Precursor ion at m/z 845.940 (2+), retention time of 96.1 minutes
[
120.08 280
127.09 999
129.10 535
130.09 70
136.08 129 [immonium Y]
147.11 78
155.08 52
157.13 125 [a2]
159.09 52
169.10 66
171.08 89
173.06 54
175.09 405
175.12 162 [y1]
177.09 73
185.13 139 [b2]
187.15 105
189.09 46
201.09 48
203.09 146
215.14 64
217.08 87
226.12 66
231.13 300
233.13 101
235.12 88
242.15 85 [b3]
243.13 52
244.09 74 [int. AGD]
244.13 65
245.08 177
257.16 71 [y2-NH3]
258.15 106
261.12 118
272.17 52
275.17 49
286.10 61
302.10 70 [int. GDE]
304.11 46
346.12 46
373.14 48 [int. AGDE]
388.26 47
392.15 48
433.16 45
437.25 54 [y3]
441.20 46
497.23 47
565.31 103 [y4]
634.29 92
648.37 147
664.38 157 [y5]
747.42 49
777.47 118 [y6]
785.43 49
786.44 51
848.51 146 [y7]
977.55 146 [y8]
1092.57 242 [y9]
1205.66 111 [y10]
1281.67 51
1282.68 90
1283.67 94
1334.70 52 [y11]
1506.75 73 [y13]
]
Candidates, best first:
1. IAGDELDEAIVQYVR, probability 99%
Mods: none | Share of listed intensity explained: 28% | Backbone bonds with an ion: 12 of 14 | Source protein: Cell shape-determining protein MreB (mreB, Q1PZZ1) | Protein positions: 190-204 | Residues the ladder does not order: I1-A2, Y13-V14

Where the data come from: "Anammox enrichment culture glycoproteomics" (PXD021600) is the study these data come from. The study's record names Candidatus Kuenenia stuttgartensis and Candidatus Brocadia sapporoensis. Recorded for this sample: material: enrichment culture biomass. Protease used: trypsin. The spectra come from Q Exactive, and fragmentation was by HCD.